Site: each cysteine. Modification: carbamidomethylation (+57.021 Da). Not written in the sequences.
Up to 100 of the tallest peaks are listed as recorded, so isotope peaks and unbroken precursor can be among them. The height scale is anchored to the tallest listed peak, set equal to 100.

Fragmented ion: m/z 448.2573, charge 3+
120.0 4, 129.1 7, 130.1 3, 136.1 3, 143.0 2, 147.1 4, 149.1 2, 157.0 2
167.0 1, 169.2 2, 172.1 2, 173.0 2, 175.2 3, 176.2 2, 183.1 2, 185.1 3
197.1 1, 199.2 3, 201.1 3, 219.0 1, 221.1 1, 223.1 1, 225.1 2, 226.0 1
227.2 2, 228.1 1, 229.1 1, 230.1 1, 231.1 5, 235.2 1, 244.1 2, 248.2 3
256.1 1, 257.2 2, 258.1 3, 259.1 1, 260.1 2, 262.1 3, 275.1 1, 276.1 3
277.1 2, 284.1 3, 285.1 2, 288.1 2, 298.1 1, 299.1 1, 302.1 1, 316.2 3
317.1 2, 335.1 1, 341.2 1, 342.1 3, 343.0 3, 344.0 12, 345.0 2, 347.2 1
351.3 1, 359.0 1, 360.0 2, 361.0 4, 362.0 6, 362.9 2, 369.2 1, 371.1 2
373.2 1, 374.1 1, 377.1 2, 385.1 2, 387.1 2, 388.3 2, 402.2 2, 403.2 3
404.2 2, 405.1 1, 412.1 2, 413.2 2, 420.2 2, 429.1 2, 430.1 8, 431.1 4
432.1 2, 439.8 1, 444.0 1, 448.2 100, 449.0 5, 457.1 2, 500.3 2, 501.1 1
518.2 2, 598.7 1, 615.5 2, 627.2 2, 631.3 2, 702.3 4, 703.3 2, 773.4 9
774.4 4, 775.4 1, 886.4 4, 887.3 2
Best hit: IN[Deamidated]DILAALDKQK
Reliability: confident
Molecular formula: C59H103N15O20
Monoisotopic mass: 1341.7504 Da
Error: -0.2 ppm
Backbone bonds with an ion: 10 of 11
Order not shown by the fragments: N2-D3
Peak annotations:
344.0,b3
773.4,y7
147.1,y1
702.3,y6
886.4,y8
774.4,y7 M+1
403.2,y3
258.1,y2-NH3
413.2,b8^2
631.3,y5
615.5,y11^2
887.3,y8 M+1
703.3,y6 M+1
385.1,y3-H2O
387.1,y7^2
518.2,y4
457.1,b4
444.0,y8^2
598.7,b11^2
275.1,y2

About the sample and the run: The sample is from Plasmodium berghei anka. The sample: strain: ANKA. Fragments were measured at unit resolution, so match them within 0.5 m/z.